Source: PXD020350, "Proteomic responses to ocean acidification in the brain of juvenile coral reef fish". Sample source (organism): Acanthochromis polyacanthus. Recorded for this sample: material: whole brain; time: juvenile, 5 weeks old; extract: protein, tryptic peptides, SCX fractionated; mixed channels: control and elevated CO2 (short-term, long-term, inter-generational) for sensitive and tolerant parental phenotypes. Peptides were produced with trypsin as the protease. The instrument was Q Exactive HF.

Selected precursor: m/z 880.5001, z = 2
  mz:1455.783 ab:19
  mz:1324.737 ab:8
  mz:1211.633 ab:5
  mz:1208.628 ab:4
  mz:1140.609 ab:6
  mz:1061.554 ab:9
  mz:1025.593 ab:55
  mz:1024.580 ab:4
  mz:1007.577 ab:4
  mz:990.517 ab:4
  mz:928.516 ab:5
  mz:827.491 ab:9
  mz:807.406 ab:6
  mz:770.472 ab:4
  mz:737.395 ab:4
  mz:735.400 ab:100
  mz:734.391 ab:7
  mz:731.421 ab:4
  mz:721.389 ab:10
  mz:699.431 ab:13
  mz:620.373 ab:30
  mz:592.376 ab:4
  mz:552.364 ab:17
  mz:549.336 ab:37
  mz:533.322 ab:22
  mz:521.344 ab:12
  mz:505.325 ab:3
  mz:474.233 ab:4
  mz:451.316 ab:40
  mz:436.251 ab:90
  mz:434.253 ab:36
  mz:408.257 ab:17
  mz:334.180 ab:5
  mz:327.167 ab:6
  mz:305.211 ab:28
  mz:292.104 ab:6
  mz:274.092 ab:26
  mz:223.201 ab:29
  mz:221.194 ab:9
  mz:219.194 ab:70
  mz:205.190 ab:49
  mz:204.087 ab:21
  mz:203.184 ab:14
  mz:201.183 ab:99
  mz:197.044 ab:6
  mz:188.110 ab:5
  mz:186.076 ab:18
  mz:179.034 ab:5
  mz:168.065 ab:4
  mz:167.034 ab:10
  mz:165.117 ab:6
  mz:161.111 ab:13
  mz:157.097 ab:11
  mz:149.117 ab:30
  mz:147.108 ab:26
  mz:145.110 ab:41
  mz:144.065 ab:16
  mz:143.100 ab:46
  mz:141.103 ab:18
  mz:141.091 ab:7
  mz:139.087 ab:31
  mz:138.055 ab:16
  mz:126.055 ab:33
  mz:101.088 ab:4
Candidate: [+304.2054]-MLADPTGAFTK[+304.2054] (confidence 99%)
Molecular formula: C65[13C]14H130N18[15N]2O22S
Backbone bonds with an ion: 9 of 10
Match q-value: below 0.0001
Organism: Acanthochromis polyacanthus
Precursor neutral mass: 1758.986 Da
Order not shown by the fragments: P5-T6
Fragment matches: 451.316: y1, 552.364: y2, 699.431: y3, 770.472: y4, 827.491: y5, 1025.593: y7, 1140.609: y8, 1324.737: y10, 436.251: b1, 549.336: b2, 620.373: b3, 735.400: b4, 990.517: b7, 1061.554: b8, 1208.628: b9, 1007.577: y7-H2O, 408.257: a1, 521.344: a2, 592.376: a3, 327.167: int PTGA, 474.233: int PTGAF, 305.211: whole tag